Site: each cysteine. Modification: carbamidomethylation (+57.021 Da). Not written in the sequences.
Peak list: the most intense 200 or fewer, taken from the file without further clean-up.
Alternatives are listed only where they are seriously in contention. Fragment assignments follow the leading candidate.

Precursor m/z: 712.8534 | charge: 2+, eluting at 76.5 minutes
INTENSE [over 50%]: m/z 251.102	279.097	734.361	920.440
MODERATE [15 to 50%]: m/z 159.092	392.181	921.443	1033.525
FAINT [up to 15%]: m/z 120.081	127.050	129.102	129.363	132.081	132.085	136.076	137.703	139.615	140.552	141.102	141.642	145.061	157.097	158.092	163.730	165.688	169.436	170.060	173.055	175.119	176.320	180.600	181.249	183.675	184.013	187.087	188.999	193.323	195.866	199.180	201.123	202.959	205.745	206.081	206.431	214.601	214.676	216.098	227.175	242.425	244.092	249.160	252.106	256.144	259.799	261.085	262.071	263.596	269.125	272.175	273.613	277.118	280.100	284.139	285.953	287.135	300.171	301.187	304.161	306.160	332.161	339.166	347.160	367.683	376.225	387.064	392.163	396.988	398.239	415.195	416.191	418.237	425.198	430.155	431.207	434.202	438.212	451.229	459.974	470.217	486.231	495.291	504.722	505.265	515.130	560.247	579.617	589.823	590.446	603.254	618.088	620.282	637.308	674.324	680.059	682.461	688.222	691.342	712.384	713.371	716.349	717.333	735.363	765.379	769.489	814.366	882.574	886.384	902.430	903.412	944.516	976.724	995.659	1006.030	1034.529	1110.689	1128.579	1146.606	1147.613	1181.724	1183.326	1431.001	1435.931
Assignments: F immonium = 120.081 | Y immonium = 136.076 | y1-NH3 = 158.092 | W immonium = 159.092 | y1 = 175.119 | internal LI-CO = 199.180 | internal LI = 227.175 | a2 = 251.102 | a2 13C = 252.106 | internal WP-CO = 256.144 | b2-H2O = 261.085 | internal IW-CO = 272.175 | internal FE = 277.118 | b2 = 279.097 | b2 13C = 280.100 | internal WP = 284.139 | y2-NH3 = 287.135 | internal IW = 300.171 | y2 = 304.161 | y5^2+ = 367.683 | b3 = 392.181 | internal PWF = 431.207 | y3-NH3 = 434.202 | y3 = 451.229 | internal WPW = 470.217 | b4 = 505.265 | internal PWFE = 560.247 | y4-NH3 = 620.282 | y4 = 637.308 | b5 = 691.342 | y5-H2O = 716.349 | y5-NH3 = 717.333 | y5 = 734.361 | y5 13C = 735.363 | y6-H2O = 902.430 | y6-NH3 = 903.412 | y6 = 920.440 | y6 13C = 921.443 | y7 = 1033.525 | y7 13C = 1034.529 | y8 = 1146.606 | y8 13C = 1147.613
Possible peptides:
* DYLIWPWFER (confidence 0.95)
PTMs: none; Formula: C72H93N15O16; Monoisotopic mass: 1423.6925 Da; Error: -0.2 ppm; Matched intensity: 82%; Cleavages seen: 8 of 9

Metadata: Biological source: Homo sapiens. Sample conditions: clinical group: histologically normal; time: adult; material: monocytes; extract: basic reversed-phase peptide fractionation; method: basic reversed-phase fractionation, LTQ Orbitrap Elite; fraction: 05. The experiment used HCD for fragmentation.